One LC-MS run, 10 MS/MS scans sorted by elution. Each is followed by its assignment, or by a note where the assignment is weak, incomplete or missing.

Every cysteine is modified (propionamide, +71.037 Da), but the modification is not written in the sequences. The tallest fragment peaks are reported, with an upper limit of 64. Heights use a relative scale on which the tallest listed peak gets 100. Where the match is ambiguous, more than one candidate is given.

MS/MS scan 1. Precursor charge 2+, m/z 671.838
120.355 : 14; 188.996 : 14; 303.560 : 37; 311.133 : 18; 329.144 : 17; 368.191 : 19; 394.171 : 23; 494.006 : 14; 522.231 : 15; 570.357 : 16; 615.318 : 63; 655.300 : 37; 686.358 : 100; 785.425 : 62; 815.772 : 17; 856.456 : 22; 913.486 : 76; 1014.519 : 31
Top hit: SGPSTGAVAPANSAR
Match probability: 90%
Fragment assignments: 686.358 y7; 913.486 y10; 615.318 y6; 785.425 y8; 1014.519 y11; 856.456 y9; 311.133 b4-H2O; 329.144 b4

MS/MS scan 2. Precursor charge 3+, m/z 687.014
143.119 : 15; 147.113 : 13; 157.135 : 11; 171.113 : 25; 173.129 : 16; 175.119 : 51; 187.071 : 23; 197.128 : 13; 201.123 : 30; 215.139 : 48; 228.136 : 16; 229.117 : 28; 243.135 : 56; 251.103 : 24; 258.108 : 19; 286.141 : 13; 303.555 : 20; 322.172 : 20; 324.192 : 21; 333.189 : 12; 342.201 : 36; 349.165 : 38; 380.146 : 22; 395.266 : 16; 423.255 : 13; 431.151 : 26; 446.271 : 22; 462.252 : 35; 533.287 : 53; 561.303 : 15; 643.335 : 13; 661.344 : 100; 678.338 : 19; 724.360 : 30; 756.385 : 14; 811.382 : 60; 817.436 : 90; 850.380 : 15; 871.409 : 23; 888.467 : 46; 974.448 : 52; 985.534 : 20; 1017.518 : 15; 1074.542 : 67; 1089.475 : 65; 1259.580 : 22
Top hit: ELVVSNNDIGEAGVQALCR selected as M+1
Match probability: 99%
Fragment assignments: 661.344 y5; 817.436 y7; 1074.542 y10; 243.135 b2; 533.287 y4; 175.119 y1; 215.139 a2; 888.467 y8; 349.165 y2; 342.201 b3; 462.252 y3; 201.123 internal DI-CO; 229.117 internal DI; 431.151 internal SNND; 171.113 internal IG; 187.071 internal GE; 871.409 b8; 324.192 b3-H2O; 258.108 internal GEA; 228.136 internal VQ; 143.119 internal IG-CO; 1017.518 y9; 756.385 b7; 286.141 internal DIG; 423.255 b4-H2O

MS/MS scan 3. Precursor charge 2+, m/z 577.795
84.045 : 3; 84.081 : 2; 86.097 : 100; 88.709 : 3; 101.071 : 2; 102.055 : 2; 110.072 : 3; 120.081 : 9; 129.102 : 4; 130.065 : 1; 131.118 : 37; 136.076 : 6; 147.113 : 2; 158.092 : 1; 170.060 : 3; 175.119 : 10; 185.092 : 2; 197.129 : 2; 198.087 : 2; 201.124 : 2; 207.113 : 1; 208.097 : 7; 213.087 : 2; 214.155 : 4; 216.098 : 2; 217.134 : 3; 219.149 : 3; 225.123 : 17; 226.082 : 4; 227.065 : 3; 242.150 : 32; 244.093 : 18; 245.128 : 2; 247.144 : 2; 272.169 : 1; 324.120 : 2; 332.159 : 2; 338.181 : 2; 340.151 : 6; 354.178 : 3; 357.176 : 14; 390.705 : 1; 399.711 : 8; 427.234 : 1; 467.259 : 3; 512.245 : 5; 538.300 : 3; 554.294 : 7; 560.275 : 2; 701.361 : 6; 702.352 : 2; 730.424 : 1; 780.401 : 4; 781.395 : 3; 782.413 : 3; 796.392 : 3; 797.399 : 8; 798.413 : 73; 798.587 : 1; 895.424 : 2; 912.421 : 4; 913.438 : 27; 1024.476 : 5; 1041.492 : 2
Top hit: unassigned

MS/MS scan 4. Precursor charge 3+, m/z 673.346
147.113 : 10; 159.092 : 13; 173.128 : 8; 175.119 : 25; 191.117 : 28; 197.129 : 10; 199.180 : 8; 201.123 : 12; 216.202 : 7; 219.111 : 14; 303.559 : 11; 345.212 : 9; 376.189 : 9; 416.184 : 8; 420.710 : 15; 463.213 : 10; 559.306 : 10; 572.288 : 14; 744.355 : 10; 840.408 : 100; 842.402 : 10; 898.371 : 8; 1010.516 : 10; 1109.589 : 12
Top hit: AFQSVFEVVAVPGNPYHR selected as M+1
Match probability: 90%
Fragment assignments: 840.408 y7; 191.117 a2; 175.119 y1; 420.710 y7(2+); 572.288 y4; 219.111 b2; 1109.589 y10; 197.129 internal VP; 1010.516 y9; 376.189 internal VFE

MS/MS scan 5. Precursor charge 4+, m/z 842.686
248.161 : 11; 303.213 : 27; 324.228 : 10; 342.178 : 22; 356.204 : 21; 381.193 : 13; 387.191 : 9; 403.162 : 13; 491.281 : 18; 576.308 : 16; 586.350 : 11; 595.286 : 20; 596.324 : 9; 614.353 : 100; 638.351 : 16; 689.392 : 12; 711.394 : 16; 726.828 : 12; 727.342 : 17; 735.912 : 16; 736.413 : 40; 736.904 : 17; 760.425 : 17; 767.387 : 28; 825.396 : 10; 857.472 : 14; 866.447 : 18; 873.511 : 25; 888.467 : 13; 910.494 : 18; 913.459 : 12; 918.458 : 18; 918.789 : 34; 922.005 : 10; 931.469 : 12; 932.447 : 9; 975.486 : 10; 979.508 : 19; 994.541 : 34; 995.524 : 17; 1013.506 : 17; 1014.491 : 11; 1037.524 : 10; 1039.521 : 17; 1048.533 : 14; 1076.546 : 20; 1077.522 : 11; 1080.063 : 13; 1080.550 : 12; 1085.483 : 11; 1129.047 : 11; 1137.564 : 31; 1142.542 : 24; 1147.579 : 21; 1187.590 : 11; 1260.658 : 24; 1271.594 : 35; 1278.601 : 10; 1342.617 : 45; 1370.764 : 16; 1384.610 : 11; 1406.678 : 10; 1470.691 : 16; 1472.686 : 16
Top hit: KSEVAVPPWVDSNDEETIQQQILALSADKR selected as M+1
Match probability: 85%
Not ruled out: KSEVAVPPWVDSN[+0.9840]DEETIQQQILALSADKR, 5%
Deamidation and a 13C precursor both add about 1 Da.
Fragment assignments under the best match: 614.353 b6; 994.541 b9; 918.789 y24(3+) iso1; 1137.564 y20(2+); 303.213 y2; 873.511 y8; 356.204 b7(2+); 595.286 internal PPWVD; 979.508 y17(2+); 918.458 y24(3+); 760.425 y7; 711.394 b7; 576.308 y5; 1370.764 y12; 857.472 y15(2+); 381.193 internal PPW; 1080.063 y19(2+); 689.392 y6; 1129.047 y20-NH3(2+); 586.350 a6; 922.005 y16(2+)

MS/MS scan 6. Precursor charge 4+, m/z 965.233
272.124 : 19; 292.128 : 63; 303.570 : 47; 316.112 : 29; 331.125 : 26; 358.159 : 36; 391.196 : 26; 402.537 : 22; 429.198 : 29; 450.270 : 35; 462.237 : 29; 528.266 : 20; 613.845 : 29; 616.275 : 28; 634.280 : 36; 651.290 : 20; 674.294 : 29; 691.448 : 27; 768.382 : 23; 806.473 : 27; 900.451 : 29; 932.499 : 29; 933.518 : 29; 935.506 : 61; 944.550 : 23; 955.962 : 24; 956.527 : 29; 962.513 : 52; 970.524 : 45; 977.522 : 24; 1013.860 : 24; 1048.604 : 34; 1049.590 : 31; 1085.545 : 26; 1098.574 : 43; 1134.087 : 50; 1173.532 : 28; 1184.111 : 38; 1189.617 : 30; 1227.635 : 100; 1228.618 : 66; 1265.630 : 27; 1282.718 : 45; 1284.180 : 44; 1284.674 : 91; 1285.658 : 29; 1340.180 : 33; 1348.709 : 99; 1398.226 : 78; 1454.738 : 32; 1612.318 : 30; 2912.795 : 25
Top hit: GVDNTFADELVELSTALEHQEYISFLEDLKGFVK selected as M+1
Match probability: 90%
Fragment assignments: 1227.635 y21(2+); 1348.709 y23(2+); 1284.674 y22(2+) iso1; 1398.226 y24(2+); 935.506 y8; 1282.718 y11; 1284.180 y22(2+); 1184.111 y20(2+); 634.280 b6; 358.159 internal DEL; 450.270 y4; 1048.604 y9; 1340.180 y23-NH3(2+); 1612.318 y28(2+); 316.112 internal ADE; 429.198 internal ADEL; 932.499 y24(3+); 616.275 b6-H2O; 691.448 y6; 806.473 y7; 331.125 internal DNT; 272.124 b3

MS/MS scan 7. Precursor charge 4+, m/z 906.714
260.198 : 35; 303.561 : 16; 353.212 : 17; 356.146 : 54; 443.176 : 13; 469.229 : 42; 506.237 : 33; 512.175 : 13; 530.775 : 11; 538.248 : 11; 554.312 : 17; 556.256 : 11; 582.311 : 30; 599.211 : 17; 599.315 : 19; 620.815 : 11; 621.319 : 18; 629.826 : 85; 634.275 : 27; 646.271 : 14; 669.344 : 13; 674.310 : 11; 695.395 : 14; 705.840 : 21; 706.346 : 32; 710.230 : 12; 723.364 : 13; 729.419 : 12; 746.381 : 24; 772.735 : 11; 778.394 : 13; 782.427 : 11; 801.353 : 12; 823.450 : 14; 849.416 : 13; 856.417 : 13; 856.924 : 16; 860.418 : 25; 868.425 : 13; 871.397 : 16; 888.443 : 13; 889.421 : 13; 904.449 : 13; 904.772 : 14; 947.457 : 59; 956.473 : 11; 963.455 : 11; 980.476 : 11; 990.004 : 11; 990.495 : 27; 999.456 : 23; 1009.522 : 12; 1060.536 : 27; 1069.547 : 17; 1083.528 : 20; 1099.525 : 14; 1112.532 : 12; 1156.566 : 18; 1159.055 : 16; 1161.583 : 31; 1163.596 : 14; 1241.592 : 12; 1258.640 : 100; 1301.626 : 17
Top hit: LSPEELLLQWVNYHLTNAGWPTISNFSHDIK selected as M+1
Match probability: 80%
Fragment assignments: 1258.640 y11; 629.826 y11(2+); 947.457 y8; 356.146 internal PEE; 469.229 internal PEEL; 260.198 y2; 1161.583 y10; 582.311 internal PEELL; 1060.536 y9; 860.418 y7; 746.381 y6; 1083.528 b28(3+); 599.315 y5; 621.319 y11-NH3(2+); 695.395 internal PEELLL; 443.176 internal SPEE; 669.344 b6; 1241.592 y11-NH3; 556.256 b5; 782.427 b7; 530.775 y9(2+); 620.815 y11-H2O(2+); 538.248 b5-H2O

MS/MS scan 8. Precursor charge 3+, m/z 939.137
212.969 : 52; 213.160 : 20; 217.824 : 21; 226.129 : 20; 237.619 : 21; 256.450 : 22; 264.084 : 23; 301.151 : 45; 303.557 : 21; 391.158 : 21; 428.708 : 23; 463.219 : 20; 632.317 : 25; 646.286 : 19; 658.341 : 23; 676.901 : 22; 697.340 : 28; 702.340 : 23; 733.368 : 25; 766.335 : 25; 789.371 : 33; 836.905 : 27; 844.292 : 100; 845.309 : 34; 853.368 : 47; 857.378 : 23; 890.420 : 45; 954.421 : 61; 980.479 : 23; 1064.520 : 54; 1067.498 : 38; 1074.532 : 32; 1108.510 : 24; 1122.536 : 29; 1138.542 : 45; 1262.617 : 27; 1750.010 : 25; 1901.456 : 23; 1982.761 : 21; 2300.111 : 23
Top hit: TAQFDISVASEIMAVLALTSSLEDM[+15.9949]R selected as M+1
Match probability: 90%
Fragment assignments: 954.421 y8; 853.368 y7; 1138.542 y10; 301.151 b3; 890.420 y8-CH4SO; 1067.498 y9; 789.371 y7-CH4SO; 1074.532 y10-CH4SO; 1262.617 b12; 766.335 y6; 702.340 y6-CH4SO; 391.158 internal QFD; 463.219 internal FDIS

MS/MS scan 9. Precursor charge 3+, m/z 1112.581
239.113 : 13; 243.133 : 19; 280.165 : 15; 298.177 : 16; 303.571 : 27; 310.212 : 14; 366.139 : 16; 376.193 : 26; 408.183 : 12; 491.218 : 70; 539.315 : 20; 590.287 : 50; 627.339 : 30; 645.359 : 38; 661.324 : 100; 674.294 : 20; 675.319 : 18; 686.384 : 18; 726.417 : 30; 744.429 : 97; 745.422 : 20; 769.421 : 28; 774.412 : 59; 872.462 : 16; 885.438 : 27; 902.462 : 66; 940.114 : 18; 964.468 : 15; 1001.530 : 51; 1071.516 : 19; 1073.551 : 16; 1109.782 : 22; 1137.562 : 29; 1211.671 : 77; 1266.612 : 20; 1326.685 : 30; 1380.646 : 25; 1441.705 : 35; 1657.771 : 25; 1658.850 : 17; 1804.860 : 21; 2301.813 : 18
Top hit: SPLSFLVPSLLQFTFSEDDPIVQIAVDNSR selected as M+1
Match probability: 98%
Fragment assignments: 661.324 y6; 744.429 b7; 1211.671 y11; 491.218 y4; 902.462 y8; 774.412 y7; 1001.530 y9; 590.287 y5; 645.359 b6; 1441.705 y13; 1326.685 y12; 726.417 b7-H2O; 627.339 b6-H2O; 885.438 y8-NH3; 376.193 y3; 1657.771 y15; 1804.860 y16; 539.315 internal PSLLQ; 686.384 internal PSLLQF; 298.177 b3; 280.165 b3-H2O; 310.212 internal LVP

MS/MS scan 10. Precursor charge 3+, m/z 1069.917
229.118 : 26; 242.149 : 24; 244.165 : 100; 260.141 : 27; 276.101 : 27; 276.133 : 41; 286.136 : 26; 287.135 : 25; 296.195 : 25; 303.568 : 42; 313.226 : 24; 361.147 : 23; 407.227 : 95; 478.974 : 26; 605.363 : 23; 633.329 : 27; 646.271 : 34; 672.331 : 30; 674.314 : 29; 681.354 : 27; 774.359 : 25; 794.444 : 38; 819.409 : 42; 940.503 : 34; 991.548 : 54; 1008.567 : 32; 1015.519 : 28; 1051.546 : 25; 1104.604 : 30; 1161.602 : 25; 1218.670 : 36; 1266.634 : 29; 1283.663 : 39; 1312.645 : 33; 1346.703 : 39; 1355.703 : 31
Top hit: ICLAEAFLTADTVLNTLQNISEGLVVYPK selected as M+1
Match probability: 80%
Not ruled out: ICLAEAFLTADTVLN[+0.9840]TLQNISEGLVVYPK, 5%
Deamidation and a 13C precursor both add about 1 Da.
Fragment assignments under the best match: 244.165 y2; 407.227 y3; 991.548 y9; 819.409 b7; 1218.670 y11; 672.331 b6; 1015.519 b9-H2O; 260.141 a2; 605.363 y5

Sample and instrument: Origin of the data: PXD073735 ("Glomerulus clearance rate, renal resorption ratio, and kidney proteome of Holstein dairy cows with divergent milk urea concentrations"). The specimen is from Bos taurus. The study asks why Holstein dairy cows with high milk urea concentrations have lower renal clearance of urea, uric acid and creatinine. It compares renal clearance and the kidney cortex and medulla proteome of 9 high-milk-urea cows with 9 low-milk-urea cows kept on the same diet. Sample conditions: strain: German Holstein; material: kidney cortex and medulla; medium: total mixed ration, 15% crude protein. Proteolysis: trypsin. Data acquired on Q Exactive HF.